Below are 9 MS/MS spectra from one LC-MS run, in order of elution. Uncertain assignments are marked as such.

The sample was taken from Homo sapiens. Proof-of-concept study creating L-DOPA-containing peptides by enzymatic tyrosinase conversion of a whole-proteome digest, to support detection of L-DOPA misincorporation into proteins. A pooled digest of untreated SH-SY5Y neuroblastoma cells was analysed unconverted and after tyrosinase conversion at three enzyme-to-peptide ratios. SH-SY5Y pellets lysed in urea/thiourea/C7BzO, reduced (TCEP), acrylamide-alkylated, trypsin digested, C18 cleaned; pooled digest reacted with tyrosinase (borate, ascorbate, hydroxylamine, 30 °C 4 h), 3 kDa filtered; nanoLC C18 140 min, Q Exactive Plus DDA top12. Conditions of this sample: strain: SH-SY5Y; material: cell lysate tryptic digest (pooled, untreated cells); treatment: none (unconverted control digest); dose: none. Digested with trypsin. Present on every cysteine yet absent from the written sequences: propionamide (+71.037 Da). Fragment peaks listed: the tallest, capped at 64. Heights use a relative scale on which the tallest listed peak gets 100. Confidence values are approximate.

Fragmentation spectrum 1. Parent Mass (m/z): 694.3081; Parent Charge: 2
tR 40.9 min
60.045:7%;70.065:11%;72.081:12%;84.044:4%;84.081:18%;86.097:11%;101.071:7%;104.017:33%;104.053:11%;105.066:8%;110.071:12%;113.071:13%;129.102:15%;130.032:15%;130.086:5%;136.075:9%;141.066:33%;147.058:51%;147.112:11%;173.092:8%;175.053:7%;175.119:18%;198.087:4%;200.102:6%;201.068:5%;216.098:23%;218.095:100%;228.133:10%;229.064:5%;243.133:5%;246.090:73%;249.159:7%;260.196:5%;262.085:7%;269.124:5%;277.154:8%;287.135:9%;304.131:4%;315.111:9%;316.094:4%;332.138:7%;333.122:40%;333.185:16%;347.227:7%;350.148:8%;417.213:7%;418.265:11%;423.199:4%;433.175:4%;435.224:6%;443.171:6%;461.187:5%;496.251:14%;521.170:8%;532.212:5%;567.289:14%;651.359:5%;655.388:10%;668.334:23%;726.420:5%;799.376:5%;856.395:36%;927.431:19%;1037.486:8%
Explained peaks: imm S 60.045, imm Q-NH3 84.044, imm Q 101.071, imm M 104.053, imm Y 136.075, a1 147.058, int. TA 173.092, y1 175.119, int. SQ-H2O 198.087, int. QA 200.102, int. SQ 216.098, a2 218.095, b2 246.090, int. ASQ-H2O 269.124, int. ASQ 287.135, int. MTA 304.131, b3-H2O 315.111, b3 333.122, y3 333.185, b4-H2O 443.171, y4 496.251, b5 532.212, y5 567.289, y6 668.334, y7 799.376, y8 856.395, y9 927.431, y10-H2O 1037.486
Rank 1: CASQAGMTAYGTR, 99%
Elemental formula: C55H90N18O20S2 | Protein match: Calponin-3 (CNN3, Q15417)

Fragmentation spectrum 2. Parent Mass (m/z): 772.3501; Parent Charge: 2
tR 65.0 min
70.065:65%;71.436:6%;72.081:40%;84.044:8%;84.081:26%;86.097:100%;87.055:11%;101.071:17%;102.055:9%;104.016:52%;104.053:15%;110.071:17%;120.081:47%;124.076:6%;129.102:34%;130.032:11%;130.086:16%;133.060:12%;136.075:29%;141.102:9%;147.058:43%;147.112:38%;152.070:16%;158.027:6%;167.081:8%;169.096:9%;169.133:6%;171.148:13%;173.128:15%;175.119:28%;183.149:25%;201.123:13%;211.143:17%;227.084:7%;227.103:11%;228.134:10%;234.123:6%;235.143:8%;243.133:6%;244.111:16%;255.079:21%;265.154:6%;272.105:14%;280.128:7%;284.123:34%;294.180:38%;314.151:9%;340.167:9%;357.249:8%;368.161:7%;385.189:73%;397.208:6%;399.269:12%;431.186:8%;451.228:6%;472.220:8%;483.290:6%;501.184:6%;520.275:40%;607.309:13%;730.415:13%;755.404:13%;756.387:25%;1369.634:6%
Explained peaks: imm P 70.065, imm E-H2O 84.044, imm K-NH3 84.081, imm L/I 86.097, imm E 102.055, imm F 120.081, y1-H2O 129.102, y1-NH3 130.086, imm Y 136.075, a1 147.058, y1 147.112, int. LS-CO 173.128, int. PL-CO 183.149, int. LS 201.123, int. PL 211.143, int. PE 227.103, a2 244.111, b2 272.105, y2 294.180, b3 385.189, b4 472.220, y4 520.275, y5 607.309, y12 1369.634
Rank 1: CPLSGACYSPEFK, 99%
Elemental formula: C68H102N16O21S2 | Protein match: Coatomer subunit alpha (COPA, P53621)

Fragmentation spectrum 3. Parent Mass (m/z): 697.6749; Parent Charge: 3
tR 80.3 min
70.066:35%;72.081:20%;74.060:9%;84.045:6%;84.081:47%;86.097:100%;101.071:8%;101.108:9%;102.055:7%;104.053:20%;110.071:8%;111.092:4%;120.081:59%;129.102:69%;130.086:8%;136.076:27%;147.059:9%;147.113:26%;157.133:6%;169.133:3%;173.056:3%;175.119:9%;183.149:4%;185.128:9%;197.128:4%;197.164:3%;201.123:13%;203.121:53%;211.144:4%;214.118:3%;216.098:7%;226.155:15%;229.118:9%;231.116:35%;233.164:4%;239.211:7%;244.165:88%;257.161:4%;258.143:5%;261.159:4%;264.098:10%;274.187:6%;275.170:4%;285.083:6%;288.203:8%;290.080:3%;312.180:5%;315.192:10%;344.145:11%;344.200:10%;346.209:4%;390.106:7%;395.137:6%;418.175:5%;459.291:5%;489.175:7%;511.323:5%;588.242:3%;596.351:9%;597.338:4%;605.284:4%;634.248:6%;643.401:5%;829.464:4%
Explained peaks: imm P 70.066, y1²⁺ 74.060, imm E-H2O 84.045, imm K-NH3 84.081, imm L/I 86.097, a1 101.108, imm E 102.055, imm F 120.081, y1-H2O 129.102, y1-NH3 130.086, imm Y 136.076, y1 147.113, y2-H2O 226.155, y2 244.165, int. DCK 418.175
Rank 1: KIGDEYFTFITDCKDPK, 60%

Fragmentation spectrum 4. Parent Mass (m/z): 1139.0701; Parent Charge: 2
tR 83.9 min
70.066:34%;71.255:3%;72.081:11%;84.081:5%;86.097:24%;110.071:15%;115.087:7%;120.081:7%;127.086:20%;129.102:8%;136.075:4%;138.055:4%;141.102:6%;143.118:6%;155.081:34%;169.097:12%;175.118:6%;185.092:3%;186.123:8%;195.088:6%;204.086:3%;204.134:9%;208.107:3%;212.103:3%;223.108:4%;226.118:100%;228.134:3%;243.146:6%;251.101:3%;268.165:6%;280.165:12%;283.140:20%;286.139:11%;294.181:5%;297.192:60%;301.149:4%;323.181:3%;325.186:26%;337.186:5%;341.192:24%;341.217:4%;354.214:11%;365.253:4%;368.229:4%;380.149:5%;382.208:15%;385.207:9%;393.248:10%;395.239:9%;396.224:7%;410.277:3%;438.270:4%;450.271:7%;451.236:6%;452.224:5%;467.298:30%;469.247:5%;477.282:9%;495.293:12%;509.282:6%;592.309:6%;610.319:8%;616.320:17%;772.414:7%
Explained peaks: imm P 70.066, imm V 72.081, imm K-NH3 84.081, imm L/I 86.097, imm H 110.071, imm F 120.081, a2 127.086, y1-H2O 129.102, imm Y 136.075, int. PA-CO 141.102, b2 155.081, int. PA 169.097, y2-H2O 186.123, int. HG 195.088, y2 204.134, b3-H2O 208.107, int. YS-CO 223.108, b3 226.118, int. AVG 228.134, int. YS 251.101, int. PAV 268.165, int. GID 286.139, a4 297.192, y3-H2O 323.181, b4 325.186, y3 341.192, int. AVGI 341.217, a5 354.214, b5 382.208, int. VGID 385.207, int. PAVGI 438.270, y4-NH3 452.224, a6 467.298, y4 469.247, b6-H2O 477.282, b6 495.293, b7-H2O 592.309, b7 610.319, y5 616.320, y7 772.414
Rank 1: GPAVGIDLGTTYSCVGVFQHGK, 99%
Elemental formula: C101H157N27O31S | Protein match: Heat shock cognate 71 kDa protein (HSPA8, P11142)

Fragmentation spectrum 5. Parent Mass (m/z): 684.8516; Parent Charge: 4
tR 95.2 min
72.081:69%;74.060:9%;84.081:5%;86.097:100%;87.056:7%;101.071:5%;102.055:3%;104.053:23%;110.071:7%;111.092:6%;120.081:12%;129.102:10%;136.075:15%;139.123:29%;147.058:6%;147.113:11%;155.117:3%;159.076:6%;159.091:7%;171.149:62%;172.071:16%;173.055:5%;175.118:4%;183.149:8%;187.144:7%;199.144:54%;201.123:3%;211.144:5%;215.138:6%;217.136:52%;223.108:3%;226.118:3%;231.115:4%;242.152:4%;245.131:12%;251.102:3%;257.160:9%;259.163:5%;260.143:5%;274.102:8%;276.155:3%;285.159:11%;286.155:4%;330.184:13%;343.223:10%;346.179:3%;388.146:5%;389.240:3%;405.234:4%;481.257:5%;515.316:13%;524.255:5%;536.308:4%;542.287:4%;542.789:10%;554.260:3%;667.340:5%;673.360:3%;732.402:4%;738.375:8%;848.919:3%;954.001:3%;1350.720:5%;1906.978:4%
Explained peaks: imm V 72.081, y1²⁺ 74.060, imm K-NH3 84.081, imm L/I 86.097, imm N 87.056, imm Q 101.071, imm E 102.055, imm M 104.053, imm H 110.071, imm F 120.081, y1-H2O 129.102, y1 147.113, int. TG 159.076, a2 171.149, int. GD 173.055, int. PL-CO 183.149, int. IT-CO 187.144, b2 199.144, int. PL 211.144, int. IT 215.138, int. MI-CO 217.136, int. VM 231.115, int. MI 245.131, y4-NH3²⁺ 260.143, int. TGD 274.102, y2 276.155, b3 330.184, int. MIT 346.179, int. TGDN 388.146, y3 389.240, y4 536.308, y11-NH3²⁺ 667.340, y5 673.360, y14²⁺ 848.919, y16²⁺ 954.001, y11 1350.720, y16 1906.978
Rank 1: VVMITGDNPLTACHVAQELHFIEK, 90%
Elemental formula: C121H194N32O36S2 | Protein match: Endoplasmic reticulum transmembrane helix translocase (ATP13A1, Q9HD20)

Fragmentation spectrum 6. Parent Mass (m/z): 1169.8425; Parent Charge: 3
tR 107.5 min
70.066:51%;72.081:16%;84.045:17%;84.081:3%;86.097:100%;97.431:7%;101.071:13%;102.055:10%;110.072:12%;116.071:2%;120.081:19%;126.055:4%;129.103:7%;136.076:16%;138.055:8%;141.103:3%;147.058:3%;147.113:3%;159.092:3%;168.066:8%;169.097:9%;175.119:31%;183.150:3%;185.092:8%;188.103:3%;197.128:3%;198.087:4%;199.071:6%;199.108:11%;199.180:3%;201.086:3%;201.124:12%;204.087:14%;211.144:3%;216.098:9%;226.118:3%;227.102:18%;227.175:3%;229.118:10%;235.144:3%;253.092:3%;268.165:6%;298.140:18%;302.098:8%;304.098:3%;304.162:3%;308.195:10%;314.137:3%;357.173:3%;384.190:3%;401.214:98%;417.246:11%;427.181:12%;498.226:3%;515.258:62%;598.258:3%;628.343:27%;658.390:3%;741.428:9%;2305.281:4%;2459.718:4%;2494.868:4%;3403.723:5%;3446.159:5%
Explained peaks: imm P 70.066, imm V 72.081, imm E-H2O 84.045, imm L/I 86.097, imm Q 101.071, imm E 102.055, imm H 110.072, imm F 120.081, imm Y 136.076, y1 175.119, int. SP 185.092, int. QS-CO 188.103, int. QS-H2O 198.087, int. PE-CO 199.108, int. LL-CO 199.180, int. EA 201.086, int. DI-CO 201.124, int. QS 216.098, int. PE 227.102, int. LL 227.175, int. DI 229.118, b2 253.092, int. PEA 298.140, int. ADD 302.098, int. CE 304.098, y2 304.162, int. SPE 314.137, y3-NH3 384.190, y3 401.214, int. PEAE 427.181, y4-NH3 498.226, y4 515.258, y5 628.343, y6 741.428
Rank 1: HDDSSDNFCEADDIQSPEAEYVDLLLNPER, 60%

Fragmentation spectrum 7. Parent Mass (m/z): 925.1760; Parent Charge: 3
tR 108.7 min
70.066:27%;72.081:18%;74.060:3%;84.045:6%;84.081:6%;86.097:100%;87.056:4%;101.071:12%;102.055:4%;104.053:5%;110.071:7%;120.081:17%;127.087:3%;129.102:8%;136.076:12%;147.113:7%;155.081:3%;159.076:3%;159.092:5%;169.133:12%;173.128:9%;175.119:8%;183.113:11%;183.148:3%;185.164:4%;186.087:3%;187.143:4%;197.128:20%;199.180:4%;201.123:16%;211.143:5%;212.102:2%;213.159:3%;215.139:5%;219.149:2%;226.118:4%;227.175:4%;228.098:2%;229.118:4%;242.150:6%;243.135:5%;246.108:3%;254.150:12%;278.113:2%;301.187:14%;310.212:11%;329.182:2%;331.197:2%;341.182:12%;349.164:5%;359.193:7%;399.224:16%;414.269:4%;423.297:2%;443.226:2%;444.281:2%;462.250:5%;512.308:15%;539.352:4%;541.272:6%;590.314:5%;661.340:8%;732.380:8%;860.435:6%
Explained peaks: imm P 70.066, imm V 72.081, imm E-H2O 84.045, imm L/I 86.097, imm Q 101.071, imm E 102.055, imm H 110.071, int. SA 159.076, int. PV-CO 169.133, a2 173.128, y1 175.119, b2-H2O 183.113, int. LP-CO 183.148, int. VL-CO 185.164, int. PV 197.128, int. LL-CO 199.180, b2 201.123, int. LP 211.143, int. VL 213.159, int. LL 227.175, int. SAS-H2O 228.098, int. LQ 242.150, int. SAS 246.108, b3-H2O 254.150, int. LPV 310.212, int. SLQ 329.182, a4 331.197, b4-H2O 341.182, y2 349.164, b4 359.193, int. LLPV 423.297, y3 462.250, y4 590.314, y5 661.340, y6 732.380, y7 860.435
Rank 1: ISASLQSQSPEHLLPVLIQAAQLCR, 90%
Elemental formula: C121H205N35O37S | Protein match: Signal recognition particle subunit SRP72 (SRP72, O76094)

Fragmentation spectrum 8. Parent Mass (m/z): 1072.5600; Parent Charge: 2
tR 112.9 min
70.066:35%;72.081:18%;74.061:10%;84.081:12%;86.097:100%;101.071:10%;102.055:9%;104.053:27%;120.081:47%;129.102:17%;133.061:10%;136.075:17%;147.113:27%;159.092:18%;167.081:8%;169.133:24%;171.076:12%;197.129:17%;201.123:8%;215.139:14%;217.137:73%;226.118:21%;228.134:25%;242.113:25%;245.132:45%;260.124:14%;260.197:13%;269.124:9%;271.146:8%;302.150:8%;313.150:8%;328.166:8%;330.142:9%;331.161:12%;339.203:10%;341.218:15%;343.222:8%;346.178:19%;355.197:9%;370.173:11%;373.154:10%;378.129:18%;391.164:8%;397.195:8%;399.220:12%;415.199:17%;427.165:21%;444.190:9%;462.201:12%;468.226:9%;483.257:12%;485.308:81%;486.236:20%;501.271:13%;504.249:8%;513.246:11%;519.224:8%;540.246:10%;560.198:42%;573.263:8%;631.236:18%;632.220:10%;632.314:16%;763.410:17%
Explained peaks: imm P 70.066, imm T 74.061, imm K-NH3 84.081, imm L/I 86.097, imm Q 101.071, imm E 102.055, imm M 104.053, y1-H2O 129.102, y1 147.113, int. IT-H2O 197.129, int. IS 201.123, int. IT 215.139, a2 217.137, int. PQ 226.118, int. TSA-H2O 242.113, b2 245.132, int. TSA 260.124, y2 260.197, b3-H2O 328.166, int. TSAA 331.161, int. PQL 339.203, b3 346.178, b4-H2O 415.199, y4 485.308, b5-H2O 486.236, b5 504.249
Rank 1: MITSAAGIISLLDEDEPQLK, 90%
Elemental formula: C93H158N22O33S | Protein match: 26S proteasome non-ATPase regulatory subunit 1 (PSMD1, Q99460)

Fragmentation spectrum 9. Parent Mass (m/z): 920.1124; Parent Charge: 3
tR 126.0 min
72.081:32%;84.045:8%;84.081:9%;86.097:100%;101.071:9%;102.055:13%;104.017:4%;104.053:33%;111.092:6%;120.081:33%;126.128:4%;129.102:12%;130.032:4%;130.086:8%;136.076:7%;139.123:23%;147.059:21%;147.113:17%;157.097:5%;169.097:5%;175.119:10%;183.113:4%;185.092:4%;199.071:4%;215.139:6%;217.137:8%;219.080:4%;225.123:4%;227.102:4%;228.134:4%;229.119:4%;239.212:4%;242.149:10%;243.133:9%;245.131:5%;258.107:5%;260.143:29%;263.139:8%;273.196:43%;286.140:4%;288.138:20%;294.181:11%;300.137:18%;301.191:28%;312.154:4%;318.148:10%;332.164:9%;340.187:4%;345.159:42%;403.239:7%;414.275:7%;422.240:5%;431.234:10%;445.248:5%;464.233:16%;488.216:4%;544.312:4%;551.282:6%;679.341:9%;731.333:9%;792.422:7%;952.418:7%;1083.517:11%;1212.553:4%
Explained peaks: imm V 72.081, imm E-H2O 84.045, imm K-NH3 84.081, imm L/I 86.097, imm Q 101.071, imm E 102.055, imm M 104.053, imm F 120.081, y1-H2O 129.102, y1-NH3 130.086, y1 147.113, b2-H2O 169.097, y2 294.181, b3-H2O 300.137, b3 318.148, int. SMI 332.164, a4 403.239, y3 422.240, b4 431.234, int. SMIL 445.248, b5 544.312, y4 551.282, y5 679.341, y6 792.422
Rank 1: VSMILQSPAFCEELESMIQEQFK, 90%
Elemental formula: C121H192N28O39S3 | Protein match: Alpha-adducin (ADD1, P35611)